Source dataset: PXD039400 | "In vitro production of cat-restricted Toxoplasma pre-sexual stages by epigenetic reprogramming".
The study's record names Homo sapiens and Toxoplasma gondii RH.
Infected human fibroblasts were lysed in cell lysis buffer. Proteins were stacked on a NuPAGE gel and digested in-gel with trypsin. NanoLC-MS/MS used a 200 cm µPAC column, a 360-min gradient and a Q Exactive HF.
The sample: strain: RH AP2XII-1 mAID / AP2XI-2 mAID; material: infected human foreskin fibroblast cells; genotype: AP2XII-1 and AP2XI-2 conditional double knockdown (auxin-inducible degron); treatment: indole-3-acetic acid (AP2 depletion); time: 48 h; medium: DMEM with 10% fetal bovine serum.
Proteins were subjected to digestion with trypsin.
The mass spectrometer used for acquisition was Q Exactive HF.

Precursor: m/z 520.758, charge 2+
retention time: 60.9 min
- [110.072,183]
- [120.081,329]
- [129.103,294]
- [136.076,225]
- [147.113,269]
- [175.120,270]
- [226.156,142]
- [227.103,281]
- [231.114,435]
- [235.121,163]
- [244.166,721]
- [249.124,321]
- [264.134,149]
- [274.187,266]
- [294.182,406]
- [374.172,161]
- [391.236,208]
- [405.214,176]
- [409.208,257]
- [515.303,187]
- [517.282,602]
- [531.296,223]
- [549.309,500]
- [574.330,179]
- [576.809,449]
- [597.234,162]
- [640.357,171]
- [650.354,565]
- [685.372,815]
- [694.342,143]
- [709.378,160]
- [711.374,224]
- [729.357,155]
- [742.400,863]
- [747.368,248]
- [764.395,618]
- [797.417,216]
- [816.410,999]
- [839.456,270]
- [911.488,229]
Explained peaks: [(147.113, "y1+ +K"), (244.166, "y2+ +P"), (391.236, "y3+ +F"), (549.309, "y5+ +GT"), (650.354, "y6+ +T"), (764.395, "y7+ +N"), (129.103, "y1-H2O+"), (226.156, "y2-H2O+"), (531.296, "y5-H2O+"), (747.368, "y7-NH3+"), (249.124, "a2+"), (120.081, "imm F")]
Best hit: EFNTGTFPK (firm, 99%)
Cleavages seen: 6 of 8; Stretches of unproven order: E1-F2, G5-T6